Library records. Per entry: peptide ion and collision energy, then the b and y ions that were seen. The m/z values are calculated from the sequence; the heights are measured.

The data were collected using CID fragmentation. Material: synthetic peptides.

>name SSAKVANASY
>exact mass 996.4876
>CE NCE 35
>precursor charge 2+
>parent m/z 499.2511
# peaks
  823.431=15 = y8
  816.421=100 = b9
  752.394=8 = y7
  729.389=62 = b8
  658.352=25 = b7
  624.299=9 = y6
  544.309=60 = b6
  525.230=9 = y5
  473.272=14 = b5
  455.735=9 = y9²⁺
  454.193=38 = y4
  408.714=46 = b9²⁺
  374.203=6 = b4
  365.198=11 = b8²⁺
  340.150=15 = y3
  272.658=5 = b6²⁺
  269.113=51 = y2
  182.081=60 = y1
  175.071=5 = b2

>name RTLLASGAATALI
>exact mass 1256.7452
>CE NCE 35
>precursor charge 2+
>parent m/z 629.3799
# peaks
  1126.658=3 = b12
  1013.574=27 = b11
  942.537=6 = b10
  841.489=6 = b9
  774.436=1 = y9
  770.452=4 = b8
  703.398=2 = y8
  642.393=1 = b6
  616.366=1 = y7
  563.833=100 = b12²⁺
  555.361=17 = b5
  507.291=26 = b11²⁺
  488.308=2 = y5
  484.324=5 = b4
  471.772=5 = b10²⁺
  417.271=2 = y4
  245.186=5 = y2

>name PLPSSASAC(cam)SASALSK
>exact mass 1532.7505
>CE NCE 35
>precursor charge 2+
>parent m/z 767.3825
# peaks
  1323.621=10 = y14
  1300.620=1 = b14
  1226.568=1 = y13
  1139.536=3 = y12
  1052.504=3 = y11
  981.467=7 = y10
  894.435=3 = y9
  823.398=5 = y8
  718.856=4 = y15²⁺
  711.367=2 = b8
  663.367=17 = y7
  662.314=100 = y14²⁺
  640.330=1 = b7
  553.298=2 = b6
  505.298=1 = y5

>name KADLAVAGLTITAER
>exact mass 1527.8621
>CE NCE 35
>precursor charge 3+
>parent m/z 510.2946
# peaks
  940.546=10 = b10
  860.484=3 = y8
  839.499=15 = b9
  803.462=1 = y7
  726.414=20 = b8
  690.378=35 = y6
  677.882=13 = b14²⁺
  669.393=13 = b7
  613.361=18 = b13²⁺
  607.859=1 = y12²⁺
  598.356=18 = b6
  589.330=42 = y5
  577.843=77 = b12²⁺
  527.319=31 = b11²⁺
  499.287=30 = b5
  476.246=100 = y4
  470.777=72 = b10²⁺
  466.264=5 = y9²⁺
  430.745=4 = y8²⁺
  428.250=4 = b4
  420.253=20 = b9²⁺
  402.235=4 = y7²⁺
  375.199=46 = y3
  363.711=6 = b8²⁺
  345.693=14 = y6²⁺
  335.200=5 = b7²⁺
  315.166=1 = b3
  304.162=16 = y2
  299.682=2 = b6²⁺
  295.169=9 = y5²⁺
  175.119=3 = y1

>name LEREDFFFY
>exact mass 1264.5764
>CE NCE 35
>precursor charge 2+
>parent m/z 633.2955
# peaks
  1084.510=53 = b8
  1023.457=2 = y7
  937.441=76 = b7
  790.373=20 = b6
  643.305=6 = b5
  623.286=14 = y4
  576.753=2 = y8²⁺
  542.759=100 = b8²⁺
  528.278=7 = b4
  476.218=10 = y3
  469.224=8 = b7²⁺
  399.235=5 = b3
  329.150=45 = y2
  243.134=3 = b2
  182.081=7 = y1

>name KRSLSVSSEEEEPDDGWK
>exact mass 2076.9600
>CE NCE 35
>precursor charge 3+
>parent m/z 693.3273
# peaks
  1361.654=1 = b12
  1233.491=4 = y10
  1232.612=4 = b11
  1104.448=18 = y9
  1103.569=5 = b10
  975.405=30 = y8
  974.527=12 = b9
  966.435=18 = b17²⁺
  897.389=5 = y16²⁺
  873.395=6 = b16²⁺
  846.363=30 = y7
  845.484=17 = b8
  844.884=20 = b15²⁺
  797.331=2 = y14²⁺
  787.371=22 = b14²⁺
  758.452=9 = b7
  753.815=4 = y13²⁺
  729.857=4 = b13²⁺
  717.320=71 = y6
  704.281=2 = y12²⁺
  681.331=94 = b12²⁺
  671.420=49 = b6
  660.765=41 = y11²⁺
  620.267=10 = y5
  616.810=48 = b11²⁺
  572.352=11 = b5
  552.728=10 = y9²⁺
  552.288=28 = b10²⁺
  505.241=17 = y4
  488.206=100 = y8²⁺
  485.319=6 = b4
  423.246=4 = b8²⁺
  390.214=20 = y3
  379.730=2 = b7²⁺
  372.235=4 = b3
  359.164=9 = y6²⁺
  336.214=2 = b6²⁺
  333.192=2 = y2
  285.203=2 = b2
  243.163=1 = b4²⁺

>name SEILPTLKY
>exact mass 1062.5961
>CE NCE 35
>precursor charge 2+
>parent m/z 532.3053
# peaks
  882.529=27 = b8
  847.529=59 = y7
  754.435=26 = b7
  734.445=56 = y6
  641.350=2 = b6
  621.361=100 = y5
  524.308=1 = y4
  488.789=1 = y8²⁺
  443.250=51 = b4
  441.768=15 = b8²⁺
  424.268=11 = y7²⁺
  423.260=2 = y3
  330.166=51 = b3
  311.184=4 = y5²⁺
  310.176=13 = y2
  217.082=36 = b2
  182.081=15 = y1

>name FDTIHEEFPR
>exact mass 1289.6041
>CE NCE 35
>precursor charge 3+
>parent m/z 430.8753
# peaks
  814.384=3 = y6
  677.325=6 = y5
  572.275=100 = y9²⁺
  548.283=3 = y4
  514.762=2 = y8²⁺
  464.238=6 = y7²⁺
  419.240=9 = y3
  407.696=9 = y6²⁺
  372.172=1 = b6²⁺
  364.150=2 = b3
  307.650=2 = b5²⁺
  272.172=5 = y2
  263.103=17 = b2

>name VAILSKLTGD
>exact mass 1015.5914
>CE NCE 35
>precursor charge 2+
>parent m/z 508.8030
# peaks
  917.530=7 = y9
  883.561=6 = b9
  846.493=74 = y8
  826.540=31 = b8
  733.409=92 = y7
  725.492=16 = b7
  620.325=100 = y6
  612.408=5 = b6
  533.293=22 = y5
  484.313=11 = b5
  459.269=6 = y9²⁺
  442.284=14 = b9²⁺
  423.750=61 = y8²⁺
  413.773=2 = b8²⁺
  405.198=5 = y4
  397.281=30 = b4
  367.208=1 = y7²⁺
  292.114=9 = y3
  284.197=34 = b3
  191.066=10 = y2
  171.113=16 = b2

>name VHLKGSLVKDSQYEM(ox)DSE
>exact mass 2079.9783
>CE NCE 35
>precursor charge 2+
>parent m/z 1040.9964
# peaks
  1844.858=8 = y16
  1731.873=9 = b15
  1603.679=28 = y14
  1584.838=17 = b14
  1546.658=8 = y13
  1459.626=8 = y12
  1455.795=28 = b13
  1346.542=17 = y11
  1292.732=26 = b12
  1247.473=34 = y10
  1164.674=9 = b11
  1119.378=6 = y9
  1077.641=40 = b10
  1004.351=15 = y8
  991.462=13 = y17²⁺
  967.470=34 = b17²⁺
  962.615=19 = b9
  923.954=100 = b16²⁺
  922.933=23 = y16²⁺
  917.319=4 = y7
  866.391=13 = y15²⁺
  834.520=66 = b8
  792.923=13 = b14²⁺
  789.261=11 = y6
  735.451=19 = b7
  728.401=6 = b13²⁺
  626.197=4 = y5
  622.367=6 = b6
  535.335=4 = b5
  497.155=6 = y4
  478.314=6 = b4
  350.119=19 = y3

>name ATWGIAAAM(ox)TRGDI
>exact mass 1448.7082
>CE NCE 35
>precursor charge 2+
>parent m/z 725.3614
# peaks
  1318.621=2 = b13
  1203.594=1 = b12
  1146.572=15 = b11
  1091.551=9 = y11
  1034.530=5 = y10
  990.471=5 = b10
  921.446=47 = y9
  889.424=11 = b9
  850.409=29 = y8
  779.372=30 = y7
  742.388=4 = b8
  708.334=18 = y6
  689.843=3 = y13²⁺
  671.351=13 = b7
  659.814=100 = b13²⁺
  639.319=28 = y12²⁺
  602.301=6 = b12²⁺
  600.314=11 = b6
  573.790=15 = b11²⁺
  561.299=14 = y5
  529.277=13 = b5
  517.769=1 = y10²⁺
  460.251=7 = y4
  416.193=6 = b4
  304.150=2 = y3

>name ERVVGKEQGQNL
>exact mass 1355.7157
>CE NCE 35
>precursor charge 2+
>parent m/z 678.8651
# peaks
  1111.585=7 = b10
  1071.579=20 = y10
  983.527=12 = b9
  972.511=18 = y9
  926.505=28 = b8
  873.442=32 = y8
  816.421=7 = y7
  798.447=23 = b7
  688.326=5 = y6
  669.404=72 = b6
  614.344=100 = y11²⁺
  613.318=98 = b11²⁺
  559.283=15 = y5
  556.296=10 = b10²⁺
  541.309=20 = b5
  492.267=2 = b9²⁺
  484.288=70 = b4
  431.225=3 = y4
  385.219=13 = b3
  286.151=13 = b2
  246.145=3 = y2